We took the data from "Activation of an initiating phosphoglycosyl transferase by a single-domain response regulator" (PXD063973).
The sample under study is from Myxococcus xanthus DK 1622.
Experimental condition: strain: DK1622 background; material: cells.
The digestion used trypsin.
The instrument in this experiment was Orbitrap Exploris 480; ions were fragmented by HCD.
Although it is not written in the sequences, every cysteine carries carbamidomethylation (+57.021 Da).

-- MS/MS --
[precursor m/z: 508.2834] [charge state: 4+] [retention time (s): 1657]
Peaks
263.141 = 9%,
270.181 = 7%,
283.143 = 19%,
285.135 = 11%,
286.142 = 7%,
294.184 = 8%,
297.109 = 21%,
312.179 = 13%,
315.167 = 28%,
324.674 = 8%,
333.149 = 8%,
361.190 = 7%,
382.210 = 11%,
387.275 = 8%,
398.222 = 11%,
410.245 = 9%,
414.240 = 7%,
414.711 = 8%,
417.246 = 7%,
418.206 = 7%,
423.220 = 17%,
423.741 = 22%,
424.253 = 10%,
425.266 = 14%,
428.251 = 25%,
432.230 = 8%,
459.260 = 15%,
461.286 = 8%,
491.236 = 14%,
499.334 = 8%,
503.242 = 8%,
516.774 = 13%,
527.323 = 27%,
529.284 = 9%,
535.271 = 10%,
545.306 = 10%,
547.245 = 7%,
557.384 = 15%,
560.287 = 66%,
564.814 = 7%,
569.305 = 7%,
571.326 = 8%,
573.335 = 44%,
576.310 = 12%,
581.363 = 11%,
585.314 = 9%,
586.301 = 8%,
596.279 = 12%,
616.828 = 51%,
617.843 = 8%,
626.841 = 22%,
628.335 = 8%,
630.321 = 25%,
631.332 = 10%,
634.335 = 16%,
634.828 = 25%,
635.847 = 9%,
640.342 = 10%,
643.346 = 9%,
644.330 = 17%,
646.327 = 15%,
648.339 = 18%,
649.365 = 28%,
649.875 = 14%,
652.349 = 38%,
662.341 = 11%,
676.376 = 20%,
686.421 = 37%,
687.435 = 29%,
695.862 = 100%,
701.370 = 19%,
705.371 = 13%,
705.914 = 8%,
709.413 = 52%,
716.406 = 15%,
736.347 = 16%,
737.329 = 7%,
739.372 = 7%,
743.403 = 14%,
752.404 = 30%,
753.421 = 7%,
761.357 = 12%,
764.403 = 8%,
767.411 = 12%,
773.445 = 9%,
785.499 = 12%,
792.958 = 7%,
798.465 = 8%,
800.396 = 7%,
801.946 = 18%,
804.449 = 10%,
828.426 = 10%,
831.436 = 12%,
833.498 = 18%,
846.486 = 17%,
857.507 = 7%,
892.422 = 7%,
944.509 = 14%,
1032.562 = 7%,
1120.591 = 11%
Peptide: IVSQVLSALSDAHGAGVIHR
Confidence in the match: 99%
PTMs: none
Theoretical neutral mass: 2029.1069 Da
Error: -1.2 ppm
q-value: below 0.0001
Residues whose order the peaks leave open: I1-Q4, G14-A15, G16-V17, H19-R20
Fragment assignments: 312.179 = y2+ | 425.266 = y3+ | 581.363 = y5+ | 709.413 = y7+ | 846.486 = y8+ | 423.741 = y8++ | 459.260 = y9++ | 516.774 = y10++ | 560.287 = y11++ | 616.828 = y12++ | 652.349 = y13++ | 695.862 = y14++ | 752.404 = y15++ | 801.946 = y16++ | 428.251 = b4+ | 527.323 = b5+ | 798.465 = b8+ | 643.346 = y13-H2O++ | 743.403 = y15-H2O++ | 410.245 = b4-H2O+ | 270.181 = internal-GVI | 315.167 = internal-VSQ